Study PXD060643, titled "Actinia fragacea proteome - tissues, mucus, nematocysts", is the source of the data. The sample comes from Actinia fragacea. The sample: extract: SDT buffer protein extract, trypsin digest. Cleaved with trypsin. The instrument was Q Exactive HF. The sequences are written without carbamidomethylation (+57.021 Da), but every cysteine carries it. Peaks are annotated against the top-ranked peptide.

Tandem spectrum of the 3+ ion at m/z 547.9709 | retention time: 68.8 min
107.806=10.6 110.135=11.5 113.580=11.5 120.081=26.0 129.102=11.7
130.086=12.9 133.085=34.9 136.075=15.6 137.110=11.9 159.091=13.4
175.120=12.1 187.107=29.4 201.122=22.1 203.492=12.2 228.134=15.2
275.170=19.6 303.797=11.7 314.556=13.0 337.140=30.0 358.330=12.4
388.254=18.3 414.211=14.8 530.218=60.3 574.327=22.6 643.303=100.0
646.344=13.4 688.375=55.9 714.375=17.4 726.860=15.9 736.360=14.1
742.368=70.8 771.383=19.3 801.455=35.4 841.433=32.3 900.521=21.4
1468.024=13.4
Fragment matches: 275.170 [y3 +GAK]; 388.254 [y4 +L]; 574.327 [y5 +W]; 688.375 [y6 +N]; 801.455 [y7 +L]; 900.521 [y8 +V]; 530.218 [b4]; 643.303 [b5 +L]; 742.368 [b6 +V]; 841.433 [b7 +V]; 129.102 [y1-H2O]; 130.086 [y1-NH3]; 201.122 [y2-NH3]; 714.375 [a6]; 228.134 [internal LN]; 414.211 [internal LNW]; 159.091 [immonium W]
Shortlist:
1) RDEELVVLNWLGAK, very strong, 99%
Modified residues: none
Chemical formula: C74H120N20O22
Intensity explained: 63%
Bond coverage: 8 of 13
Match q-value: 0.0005
Source protein: Utrophin-like isoform X1 (LOC116303924, A0A6P8IRC9)
Position in protein: 530-543
Observed mass: 1640.891 Da